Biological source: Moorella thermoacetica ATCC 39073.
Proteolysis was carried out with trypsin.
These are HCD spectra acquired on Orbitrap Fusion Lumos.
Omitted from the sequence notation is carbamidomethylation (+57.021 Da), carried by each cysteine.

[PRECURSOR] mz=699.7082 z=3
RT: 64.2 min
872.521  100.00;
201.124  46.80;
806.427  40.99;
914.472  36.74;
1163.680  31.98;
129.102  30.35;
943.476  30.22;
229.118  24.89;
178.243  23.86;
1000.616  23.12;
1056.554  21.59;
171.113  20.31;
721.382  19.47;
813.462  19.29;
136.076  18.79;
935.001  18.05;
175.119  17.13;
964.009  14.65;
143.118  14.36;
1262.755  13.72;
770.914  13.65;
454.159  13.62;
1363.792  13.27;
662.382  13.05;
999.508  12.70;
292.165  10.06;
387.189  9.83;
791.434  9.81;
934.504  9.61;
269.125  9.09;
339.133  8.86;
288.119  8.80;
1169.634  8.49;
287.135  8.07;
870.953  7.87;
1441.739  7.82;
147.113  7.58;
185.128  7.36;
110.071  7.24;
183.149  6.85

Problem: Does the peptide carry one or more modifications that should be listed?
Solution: No, there is none to report.

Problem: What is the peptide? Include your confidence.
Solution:
1) VAVSEAVSNAIIHGYEGKPR (prob. 99%)

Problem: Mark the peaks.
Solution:
110.07 imm H
136.08 imm Y
143.12 a2
171.11 b2
175.12 y1
288.12 internal-SEA
387.19 internal-AVSE
721.38 y13^2+
770.91 y14^2+
806.43 y7
870.95 y16^2+
914.47 y17^2+
943.48 y8
964.01 y18^2+
999.51 y19^2+
1056.55 y9
1169.63 y10
1441.74 y13

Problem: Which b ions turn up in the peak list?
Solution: b2.

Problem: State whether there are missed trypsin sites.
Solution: No missed cleavages.